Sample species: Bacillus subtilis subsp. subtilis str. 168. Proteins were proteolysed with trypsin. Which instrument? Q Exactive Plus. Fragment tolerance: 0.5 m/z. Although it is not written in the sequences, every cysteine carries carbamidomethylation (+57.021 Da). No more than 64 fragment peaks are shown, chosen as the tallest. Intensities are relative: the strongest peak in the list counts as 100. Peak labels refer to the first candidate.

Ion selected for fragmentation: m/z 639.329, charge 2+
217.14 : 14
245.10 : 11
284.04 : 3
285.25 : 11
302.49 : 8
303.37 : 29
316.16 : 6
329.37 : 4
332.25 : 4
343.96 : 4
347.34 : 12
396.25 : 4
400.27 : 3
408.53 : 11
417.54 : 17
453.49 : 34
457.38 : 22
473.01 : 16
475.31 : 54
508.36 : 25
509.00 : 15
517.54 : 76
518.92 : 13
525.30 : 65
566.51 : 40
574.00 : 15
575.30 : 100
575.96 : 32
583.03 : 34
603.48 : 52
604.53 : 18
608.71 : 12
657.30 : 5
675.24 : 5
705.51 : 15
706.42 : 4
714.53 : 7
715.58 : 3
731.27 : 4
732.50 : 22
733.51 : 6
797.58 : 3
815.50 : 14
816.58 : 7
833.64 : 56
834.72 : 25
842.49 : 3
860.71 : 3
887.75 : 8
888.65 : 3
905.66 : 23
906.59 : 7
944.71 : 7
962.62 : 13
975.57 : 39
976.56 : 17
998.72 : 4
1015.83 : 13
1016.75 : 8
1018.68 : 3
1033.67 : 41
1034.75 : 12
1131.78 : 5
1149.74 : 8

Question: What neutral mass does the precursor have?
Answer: Multiplying (m/z − 1.00728) by 2 gives a neutral mass of 1276.643 Da.

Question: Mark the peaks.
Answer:
517.54,y9++
833.64,y7+
475.31,y4+
603.48,y5+
1033.67,y9+
566.51,b10++
975.57,b9+
583.03,y10++
303.37,y2+
508.36,y9-H2O++
834.72,y7+ iso1
732.50,y6+
457.38,y4-H2O+
604.53,y5+ iso1
417.54,y7++
976.56,b9+ iso1
473.01,y8-H2O++
574.00,y10-H2O++
815.50,y7-H2O+
217.14,a2+
962.62,y8+
1034.75,y9+ iso1
408.53,y7-H2O++
285.25,y2-H2O+
245.10,b2+
302.49,y5++
944.71,y8-H2O+
714.53,y6-H2O+
316.16,b3+
733.51,y6+ iso1
1131.78,b10+
657.30,b6-H2O+
400.27,y3-H2O+
842.49,b8-H2O+

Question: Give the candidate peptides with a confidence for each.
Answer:
  LMAETEKGDRK (prob. 99%)